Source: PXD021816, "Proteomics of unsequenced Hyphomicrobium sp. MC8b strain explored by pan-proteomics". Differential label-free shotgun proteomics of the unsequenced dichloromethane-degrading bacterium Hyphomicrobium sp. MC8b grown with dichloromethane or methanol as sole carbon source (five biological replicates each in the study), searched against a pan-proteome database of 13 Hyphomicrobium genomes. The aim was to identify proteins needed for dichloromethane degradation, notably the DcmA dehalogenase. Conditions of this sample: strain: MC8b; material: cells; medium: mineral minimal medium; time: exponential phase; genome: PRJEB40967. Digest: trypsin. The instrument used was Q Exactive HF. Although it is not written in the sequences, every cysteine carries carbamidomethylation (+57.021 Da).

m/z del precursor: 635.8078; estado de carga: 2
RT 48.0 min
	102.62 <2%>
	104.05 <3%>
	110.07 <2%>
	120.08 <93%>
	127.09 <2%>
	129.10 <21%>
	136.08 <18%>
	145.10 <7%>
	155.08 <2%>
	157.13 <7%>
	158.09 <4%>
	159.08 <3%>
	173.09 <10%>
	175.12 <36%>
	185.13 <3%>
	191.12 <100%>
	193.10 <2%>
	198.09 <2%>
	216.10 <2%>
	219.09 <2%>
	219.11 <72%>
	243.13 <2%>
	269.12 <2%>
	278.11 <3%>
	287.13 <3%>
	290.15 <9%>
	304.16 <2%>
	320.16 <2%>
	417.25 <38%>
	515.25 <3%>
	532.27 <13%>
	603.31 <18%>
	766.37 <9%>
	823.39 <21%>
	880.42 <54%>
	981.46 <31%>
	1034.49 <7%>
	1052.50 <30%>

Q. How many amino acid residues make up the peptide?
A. Residue count: 12.

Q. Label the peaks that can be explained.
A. y1 +R at 175.12, y2 +E at 304.16, y3 +L at 417.25, y4 +D at 532.27, y5 +A at 603.31, y6 +Y at 766.37, y7 +G at 823.39, y8 +G at 880.42, y9 +T at 981.46, y10 +A at 1052.50, b2 +AF at 219.11, b3 +A at 290.15, y1-NH3 at 158.09, y2-NH3 at 287.13, y4-NH3 at 515.25, y10-H2O at 1034.49, a2 at 191.12, internal AT-CO at 145.10, internal AT-H2O at 155.08, internal TG at 159.08, internal AT at 173.09, internal TGG-H2O at 198.09, internal TGG at 216.10, internal LE at 243.13, internal GGY at 278.11, Imm-F at 120.08, Imm-Y at 136.08

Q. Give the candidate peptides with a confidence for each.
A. AFATGGYADLER
Est. probability: 0.99